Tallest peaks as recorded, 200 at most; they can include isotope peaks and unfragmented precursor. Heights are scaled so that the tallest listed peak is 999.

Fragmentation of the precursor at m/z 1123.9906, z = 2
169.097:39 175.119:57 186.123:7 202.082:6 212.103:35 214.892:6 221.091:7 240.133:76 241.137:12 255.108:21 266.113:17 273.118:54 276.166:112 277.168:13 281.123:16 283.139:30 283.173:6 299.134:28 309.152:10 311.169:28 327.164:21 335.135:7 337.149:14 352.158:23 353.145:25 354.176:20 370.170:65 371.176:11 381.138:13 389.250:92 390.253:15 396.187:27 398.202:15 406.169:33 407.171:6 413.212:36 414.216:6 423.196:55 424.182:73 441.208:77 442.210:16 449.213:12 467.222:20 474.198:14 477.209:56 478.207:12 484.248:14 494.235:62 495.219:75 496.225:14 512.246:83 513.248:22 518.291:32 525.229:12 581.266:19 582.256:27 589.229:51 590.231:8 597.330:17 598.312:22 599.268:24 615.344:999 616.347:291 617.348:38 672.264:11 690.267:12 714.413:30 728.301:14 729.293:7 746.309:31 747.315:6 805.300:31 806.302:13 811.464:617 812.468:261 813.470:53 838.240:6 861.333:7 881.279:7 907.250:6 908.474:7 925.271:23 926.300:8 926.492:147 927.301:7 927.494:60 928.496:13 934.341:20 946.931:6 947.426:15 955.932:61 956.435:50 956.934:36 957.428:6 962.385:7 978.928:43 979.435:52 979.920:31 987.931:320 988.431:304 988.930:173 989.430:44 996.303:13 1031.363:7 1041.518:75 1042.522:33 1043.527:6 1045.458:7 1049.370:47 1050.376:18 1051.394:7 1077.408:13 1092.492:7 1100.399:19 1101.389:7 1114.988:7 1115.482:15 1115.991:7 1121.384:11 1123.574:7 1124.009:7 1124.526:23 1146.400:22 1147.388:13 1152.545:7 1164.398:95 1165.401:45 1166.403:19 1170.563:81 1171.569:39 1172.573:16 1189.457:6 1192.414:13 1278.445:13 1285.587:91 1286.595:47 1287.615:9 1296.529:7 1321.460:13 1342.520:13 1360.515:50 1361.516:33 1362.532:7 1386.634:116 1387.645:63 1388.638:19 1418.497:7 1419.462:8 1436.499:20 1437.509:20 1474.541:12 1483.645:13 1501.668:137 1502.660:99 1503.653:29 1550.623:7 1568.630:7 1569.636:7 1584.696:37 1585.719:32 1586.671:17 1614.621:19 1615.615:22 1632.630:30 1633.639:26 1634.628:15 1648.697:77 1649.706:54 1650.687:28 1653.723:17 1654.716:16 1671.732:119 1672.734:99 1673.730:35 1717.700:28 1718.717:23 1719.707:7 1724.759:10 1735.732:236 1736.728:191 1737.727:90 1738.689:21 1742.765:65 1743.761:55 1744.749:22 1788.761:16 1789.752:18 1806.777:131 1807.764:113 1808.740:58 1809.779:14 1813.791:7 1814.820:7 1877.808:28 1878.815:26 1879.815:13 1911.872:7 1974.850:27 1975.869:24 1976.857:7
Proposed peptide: ASNPAASM(ox)DTDEDDPVPEITR
Certainty: confident
Formula: C90H143N25O40S
Theoretical neutral mass: 2245.9645 Da
Precursor error: +1.0 ppm
Explained intensity: 83%
Cleavages seen: 18 of 20
From protein: vesicle-fusing ATPase (A0A7M7G6V3)
Protein positions: 712-732
Organism: Nasonia vitripennis
Measured neutral mass: 2245.967 Da
Residues whose order the peaks leave open: A1-N3
Fragment matches:
175.119 y_1
276.166 y_2
389.250 y_3
518.291 y_4
615.344 y_5
714.413 y_6
811.464 y_7
926.492 y_8
1041.518 y_9
1170.563 y_10
1285.587 y_11
1386.634 y_12
1501.668 y_13
1648.697 y_14
1735.732 y_15
1806.777 y_16
1877.808 y_17
1974.850 y_18
987.931 y_18(2+)
273.118 b_3
370.170 b_4
441.208 b_5
512.246 b_6
746.309 b_8
861.333 b_9
962.385 b_10
1077.408 b_11
1436.499 b_14
1632.630 b_16
597.330 y_5-H2O
598.312 y_5-NH3
908.474 y_8-H2O
1152.545 y_10-H2O
1483.645 y_13-H2O
1584.696 y_14-CH4SO
1671.732 y_15-CH4SO
1742.765 y_16-CH4SO
1788.761 y_16-H2O
955.932 y_18-CH4SO(2+)
978.928 y_18-H2O(2+)
255.108 b_3-H2O
352.158 b_4-H2O
353.145 b_4-NH3
423.196 b_5-H2O
424.182 b_5-NH3
494.235 b_6-H2O
495.219 b_6-NH3
581.266 b_7-H2O
582.256 b_7-NH3
728.301 b_8-H2O
729.293 b_8-NH3
1418.497 b_14-H2O
1568.630 b_16-CH4SO
1614.621 b_16-H2O
1615.615 b_16-NH3
413.212 a_5
484.248 a_6
1114.988 p-H2O(2+)
1115.482 p-NH3(2+)
169.097 internal PA
202.082 internal SN
212.103 internal NP
240.133 internal PAA
281.123 internal SNP-H2O
283.139 internal NPA
299.134 internal SNP
327.164 internal PAAS
354.176 internal NPAA
474.198 internal PAASM(ox)
589.229 internal PAASM(ox)D
241.137 internal PAA iso1
277.168 y_2 iso1
371.176 b_4 iso1
390.253 y_3 iso1
414.216 a_5 iso1
442.210 b_5 iso1
496.225 b_6-NH3 iso1
513.248 b_6 iso1
590.231 internal PAASM(ox)D iso1
616.347 y_5 iso1
617.348 y_5 iso2
747.315 b_8 iso1
812.468 y_7 iso1
813.470 y_7 iso2
927.494 y_8 iso1
928.496 y_8 iso2
956.435 y_18-CH4SO(2+) iso1
956.934 y_18-CH4SO(2+) iso2
957.428 y_18-CH4SO(2+) iso3
979.435 y_18-H2O(2+) iso1
988.431 y_18(2+) iso1
988.930 y_18(2+) iso2
989.430 y_18(2+) iso3
1042.522 y_9 iso1
1043.527 y_9 iso2
1115.991 p-NH3(2+) iso1
1171.569 y_10 iso1
1172.573 y_10 iso2
1286.595 y_11 iso1
1387.645 y_12 iso1
1388.638 y_12 iso2
1437.509 b_14 iso1
1502.660 y_13 iso1
1503.653 y_13 iso2
1569.636 b_16-CH4SO iso1
1633.639 b_16 iso1
1649.706 y_14 iso1
1672.734 y_15-CH4SO iso1
1673.730 y_15-CH4SO iso2
1736.728 y_15 iso1
1737.727 y_15 iso2
1743.761 y_16-CH4SO iso1
1789.752 y_16-H2O iso1
1878.815 y_17 iso1
1879.815 y_17 iso2
1975.869 y_18 iso1
1976.857 y_18 iso2

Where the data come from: Sample: Nasonia vitripennis. The sample was digested using trypsin. Note that the instrument was Q Exactive HF.